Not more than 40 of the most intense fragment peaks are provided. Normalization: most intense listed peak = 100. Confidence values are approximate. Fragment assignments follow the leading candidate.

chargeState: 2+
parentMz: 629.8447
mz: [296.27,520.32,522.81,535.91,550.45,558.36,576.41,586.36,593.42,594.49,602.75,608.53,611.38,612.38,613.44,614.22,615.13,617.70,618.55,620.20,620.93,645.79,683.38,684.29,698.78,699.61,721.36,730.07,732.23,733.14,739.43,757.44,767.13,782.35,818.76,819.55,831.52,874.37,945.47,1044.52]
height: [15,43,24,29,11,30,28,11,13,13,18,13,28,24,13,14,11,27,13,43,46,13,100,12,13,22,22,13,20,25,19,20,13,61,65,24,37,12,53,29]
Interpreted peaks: y4 520.32, y5 683.38, y6 782.35, y7 945.47, y8 1044.52, y8(2+) 522.81, b5 576.41, b6 739.43, b3-H2O 296.27, b5-H2O 558.36, b6-H2O 721.36, precursor-H2O(2+) 620.93, y5 iso1 684.29
What it could be:
  ITVYVYPTFR [almost certain]
Molecular formula: C62H91N13O15 | Monoisotopic mass: 1257.6758 Da | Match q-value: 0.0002 | Neutral mass: 1257.675 Da | Order taken from the database: I1-T2, P7-R10

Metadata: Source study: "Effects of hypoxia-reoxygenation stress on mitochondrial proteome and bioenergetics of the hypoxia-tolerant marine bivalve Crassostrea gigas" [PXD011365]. Species of origin: Magallana gigas. The sample: material: gill mitochondria; extract: phosphoprotein-enriched mitochondrial proteins. Digestion was done with trypsin. Fragments were measured at unit resolution, so match them within 0.5 m/z.